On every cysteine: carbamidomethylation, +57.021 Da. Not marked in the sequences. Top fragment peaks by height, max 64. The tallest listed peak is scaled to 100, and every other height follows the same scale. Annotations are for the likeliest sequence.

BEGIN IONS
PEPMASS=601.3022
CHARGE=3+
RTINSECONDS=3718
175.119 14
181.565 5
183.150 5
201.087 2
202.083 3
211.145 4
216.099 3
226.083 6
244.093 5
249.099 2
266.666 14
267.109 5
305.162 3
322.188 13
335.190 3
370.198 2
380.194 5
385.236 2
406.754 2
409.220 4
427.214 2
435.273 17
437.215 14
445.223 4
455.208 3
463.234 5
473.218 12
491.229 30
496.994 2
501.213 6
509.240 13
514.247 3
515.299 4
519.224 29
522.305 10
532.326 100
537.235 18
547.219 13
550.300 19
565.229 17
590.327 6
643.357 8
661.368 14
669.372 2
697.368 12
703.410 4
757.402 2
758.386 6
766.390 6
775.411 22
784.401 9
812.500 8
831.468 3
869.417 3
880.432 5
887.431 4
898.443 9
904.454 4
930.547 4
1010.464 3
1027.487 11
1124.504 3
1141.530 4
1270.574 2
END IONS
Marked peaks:
ion	m/z
y1	175.119
PL-CO internal	183.150
SN internal	202.083
PL internal	211.145
NE-CO internal	216.099
NE-H2O internal	226.083
NE internal	244.093
EH-H2O internal	249.099
y4++	266.666
EH internal	267.109
y2-NH3	305.162
y2	322.188
IEH internal	380.194
a4	409.220
y3	435.273
b4	437.215
b9++	514.247
y4-NH3	515.299
a5	522.305
y4	532.326
b5	550.300
y5-H2O	643.357
y5	661.368
a6	669.372
b6	697.368
y6-H2O	757.402
y6-NH3	758.386
b7-H2O	766.390
y6	775.411
b7	784.401
b8-H2O	880.432
y7-NH3	887.431
b8	898.443
y7	904.454
b9-NH3	1010.464
b9	1027.487
b10-NH3	1124.504
b10	1141.530
b11	1270.574
First choice: GIEHIFSNENEPLFR [99%]
Modifications: none | Mass error: +2.9 ppm | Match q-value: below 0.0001 | Observed mass: 1800.885 Da | Residues whose order the peaks leave open: G1-H4

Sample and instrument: The sample was obtained from Saccharomyces cerevisiae. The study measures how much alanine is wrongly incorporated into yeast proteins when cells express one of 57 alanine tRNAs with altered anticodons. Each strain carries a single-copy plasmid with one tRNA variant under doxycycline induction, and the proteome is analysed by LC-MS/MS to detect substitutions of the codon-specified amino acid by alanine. Experimental condition: material: cells; medium: medium lacking leucine and uracil. For digestion, trypsin was used. Precursors were fragmented using HCD; instrument: Orbitrap Eclipse.